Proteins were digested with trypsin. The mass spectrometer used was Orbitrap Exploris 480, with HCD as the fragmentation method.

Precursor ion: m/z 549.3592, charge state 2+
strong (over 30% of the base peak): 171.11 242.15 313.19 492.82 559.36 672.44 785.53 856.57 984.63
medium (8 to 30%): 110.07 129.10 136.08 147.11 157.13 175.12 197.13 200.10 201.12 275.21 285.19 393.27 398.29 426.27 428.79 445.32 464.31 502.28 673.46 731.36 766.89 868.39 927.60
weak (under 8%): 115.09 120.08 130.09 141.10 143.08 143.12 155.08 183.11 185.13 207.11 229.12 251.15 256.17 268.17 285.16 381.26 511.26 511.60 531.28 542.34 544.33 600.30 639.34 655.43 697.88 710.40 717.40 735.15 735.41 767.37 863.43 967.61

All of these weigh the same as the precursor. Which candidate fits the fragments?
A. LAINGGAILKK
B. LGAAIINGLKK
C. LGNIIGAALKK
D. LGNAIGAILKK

Answer: B

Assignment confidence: almost certain, 99%
Peaks accounted for: {"115.09": "internal-AA-CO", "129.10": "y1-H2O", "130.09": "y1-NH3", "143.08": "internal-AA", "143.12": "a2", "147.11": "y1", "157.13": "internal-AI-CO", "171.11": "b2", "185.13": "internal-AI", "200.10": "internal-GAA", "242.15": "b3", "256.17": "internal-AAI", "275.21": "y2", "285.16": "internal-ING", "285.19": "a4", "313.19": "b4", "393.27": "y7++", "426.27": "b5", "428.79": "y8++", "445.32": "y4", "464.31": "y9++", "492.82": "y10++", "542.34": "y5-NH3", "559.36": "y5", "672.44": "y6", "785.53": "y7", "856.57": "y8", "927.60": "y9", "984.63": "y10"}